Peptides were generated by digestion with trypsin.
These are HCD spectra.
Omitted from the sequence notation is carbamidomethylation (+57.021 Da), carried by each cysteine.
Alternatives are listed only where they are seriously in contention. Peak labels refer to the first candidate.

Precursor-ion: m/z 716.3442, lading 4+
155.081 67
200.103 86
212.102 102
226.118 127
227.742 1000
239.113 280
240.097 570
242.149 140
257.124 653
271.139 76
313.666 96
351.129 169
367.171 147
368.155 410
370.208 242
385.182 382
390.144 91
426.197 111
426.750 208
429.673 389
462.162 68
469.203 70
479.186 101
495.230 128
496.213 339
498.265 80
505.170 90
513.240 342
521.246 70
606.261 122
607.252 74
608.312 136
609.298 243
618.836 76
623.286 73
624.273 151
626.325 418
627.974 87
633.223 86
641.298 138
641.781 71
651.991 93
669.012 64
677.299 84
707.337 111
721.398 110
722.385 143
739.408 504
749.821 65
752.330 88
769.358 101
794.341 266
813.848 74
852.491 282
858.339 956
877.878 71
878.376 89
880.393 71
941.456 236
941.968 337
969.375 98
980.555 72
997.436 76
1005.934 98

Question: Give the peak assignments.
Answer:
  390.14 y3 +HM[+15.9949]S
  505.17 y4 +N[+0.9840]
  633.22 y5 +Q
  858.34 y7 +PQ
  429.67 y7++
  749.82 y12++
  813.85 y13++ +Q
  877.88 y14++ +Q
  1005.93 y16++ +QQ
  257.12 b2 +QQ
  385.18 b3 +Q
  513.24 b4 +Q
  626.33 b5 +L
  739.41 b6 +L
  852.49 b7 +I
  980.56 b8 +Q
  794.34 y7-CH4SO
  969.38 y8-NH3
  239.11 b2-H2O
  240.10 b2-NH3
  367.17 b3-H2O
  368.16 b3-NH3
  495.23 b4-H2O
  496.21 b4-NH3
  608.31 b5-H2O
  609.30 b5-NH3
  721.40 b6-H2O
  722.39 b6-NH3
  226.12 internal-QP
  242.15 internal-QL
  370.21 internal-QQL
  469.20 internal-PQQN[+0.9840]
  498.27 internal-QQQL
  606.26 internal-PQQN[+0.9840]H
  878.38 y14++ M+1

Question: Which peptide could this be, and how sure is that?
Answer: QQQQLLIQQQQQQQQQPQQN[+0.9840]HM[+15.9949]S 0.90

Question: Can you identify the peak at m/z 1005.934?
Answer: Ion y16++ is the peak at m/z 1005.934: the last 16 residues (QQQQQQQQQPQQNHMS), charge 2+.